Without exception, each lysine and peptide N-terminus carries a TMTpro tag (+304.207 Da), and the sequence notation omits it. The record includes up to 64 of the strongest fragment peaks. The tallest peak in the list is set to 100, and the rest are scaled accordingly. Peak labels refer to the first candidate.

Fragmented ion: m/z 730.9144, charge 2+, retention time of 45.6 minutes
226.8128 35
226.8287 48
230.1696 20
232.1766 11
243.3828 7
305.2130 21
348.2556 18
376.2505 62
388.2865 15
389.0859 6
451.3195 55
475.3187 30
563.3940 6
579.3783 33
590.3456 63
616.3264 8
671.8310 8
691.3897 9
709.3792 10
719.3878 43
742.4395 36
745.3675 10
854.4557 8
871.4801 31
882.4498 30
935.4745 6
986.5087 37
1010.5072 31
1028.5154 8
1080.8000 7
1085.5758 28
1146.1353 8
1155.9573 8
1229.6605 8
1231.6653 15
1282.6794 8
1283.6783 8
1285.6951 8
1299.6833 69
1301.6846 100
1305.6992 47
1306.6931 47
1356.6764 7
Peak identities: 590.35 b3; 376.25 b1; 451.32 y1; 719.39 b4; 986.51 y5; 742.44 y3; 579.38 y2; 1010.51 b6; 871.48 y4; 882.45 b5; 475.32 b2; 1085.58 y6; 305.21 tag ion; 348.26 a1; 691.39 a4; 854.46 y4-NH3
Candidate: AVDEYQK
Posterior probability: 99%
Mods: only the fixed ones
Elemental formula: C53[13C]14H107N11[15N]4O20
Theoretical neutral mass: 1459.8168 Da
Intensity explained: 50%
Backbone bonds with an ion: 6 of 6
From protein: Tetratricopeptide repeat protein (Bd3409, Q6MHX5)
Protein's organism: Bdellovibrio bacteriovorus
Precursor neutral mass: 1459.814 Da
Stretches of unproven order: none

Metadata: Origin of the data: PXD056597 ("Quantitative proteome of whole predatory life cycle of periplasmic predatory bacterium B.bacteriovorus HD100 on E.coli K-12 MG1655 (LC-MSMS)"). Sample organism: Bdellovibrio bacteriovorus HD100. Conditions of this sample: strain: HD100 and K-12 MG1655; material: cell pellet; genotype: wild type; medium: Ca/HEPES buffer. Proteins were subjected to digestion with trypsin. Spectra from Orbitrap Fusion Lumos.